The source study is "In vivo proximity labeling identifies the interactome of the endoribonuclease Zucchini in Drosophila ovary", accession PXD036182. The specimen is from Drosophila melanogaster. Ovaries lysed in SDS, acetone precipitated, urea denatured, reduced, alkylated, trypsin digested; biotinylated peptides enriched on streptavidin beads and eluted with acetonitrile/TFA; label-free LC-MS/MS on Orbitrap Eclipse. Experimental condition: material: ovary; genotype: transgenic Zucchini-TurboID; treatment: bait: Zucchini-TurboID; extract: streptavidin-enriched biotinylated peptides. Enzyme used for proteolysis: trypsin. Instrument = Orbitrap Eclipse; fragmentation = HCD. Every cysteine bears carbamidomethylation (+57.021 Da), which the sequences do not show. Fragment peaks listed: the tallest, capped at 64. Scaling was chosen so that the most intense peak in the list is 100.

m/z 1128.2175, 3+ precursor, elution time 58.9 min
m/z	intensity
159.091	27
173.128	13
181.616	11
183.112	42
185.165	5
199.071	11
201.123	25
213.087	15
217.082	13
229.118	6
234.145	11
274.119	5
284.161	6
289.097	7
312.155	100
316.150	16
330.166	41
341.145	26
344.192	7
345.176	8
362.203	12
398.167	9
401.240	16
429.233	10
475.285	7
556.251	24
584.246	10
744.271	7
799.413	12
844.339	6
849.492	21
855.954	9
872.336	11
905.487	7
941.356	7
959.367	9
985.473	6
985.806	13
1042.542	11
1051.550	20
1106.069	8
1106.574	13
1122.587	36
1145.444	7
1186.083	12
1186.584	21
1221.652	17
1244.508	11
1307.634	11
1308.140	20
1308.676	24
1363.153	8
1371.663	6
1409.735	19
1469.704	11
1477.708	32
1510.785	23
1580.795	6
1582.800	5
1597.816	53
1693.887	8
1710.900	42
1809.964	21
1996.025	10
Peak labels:
- 234.145: y_2 +SK
- 362.203: y_3 +Q
- 475.285: y_4 +I
- 849.492: y_7 +RFA
- 1051.550: y_9 +SD
- 1122.587: y_10 +A
- 1221.652: y_11 +V
- 1308.676: y_12 +S
- 1409.735: y_13 +T
- 1510.785: y_14 +T
- 1597.816: y_15 +S
- 799.413: y_15^2
- 1710.900: y_16 +L
- 855.954: y_16^2
- 1809.964: y_17 +V
- 905.487: y_17^2
- 1106.069: y_21^2
- 1186.083: y_22^2 +C
- 1307.634: y_24^2 +GW
- 1371.663: y_25^2 +Q
- 1477.708: y_27^2 +PD
- 201.123: b_2 +IS
- 330.166: b_3 +E
- 429.233: b_4 +V
- 344.192: y_3-H2O
- 345.176: y_3-NH3
- 1580.795: y_15-NH3
- 1363.153: y_25-NH3^2
- 183.112: b_2-H2O
- 312.155: b_3-H2O
- 173.128: a_2
- 401.240: a_4
- 199.071: internal SE-H2O
- 213.087: internal PD
- 217.082: internal SE
- 229.118: internal EV
- 274.119: internal SW
- 289.097: internal CGA
- 316.150: internal SEV
- 341.145: internal PDQ
- 398.167: internal PDQG
- 584.246: internal PDQGW
- 744.271: internal PDQGWC
- 159.091: imm. W
- 1106.574: y_21^2 iso1
- 1186.584: y_22^2 iso1
- 1308.140: y_24^2 iso1
Peptide: ISEVPDQGWCGASWVLSTTSVASDRFAIQSK (confidence 0.99)
Modified residues: only the fixed ones; Cleavages seen: 20 of 30; From protein: RE01730p (Swim, Q7JWQ7); Protein positions: 201-231; Neutral mass: 3381.631 Da; Termini: one end was not made by the enzyme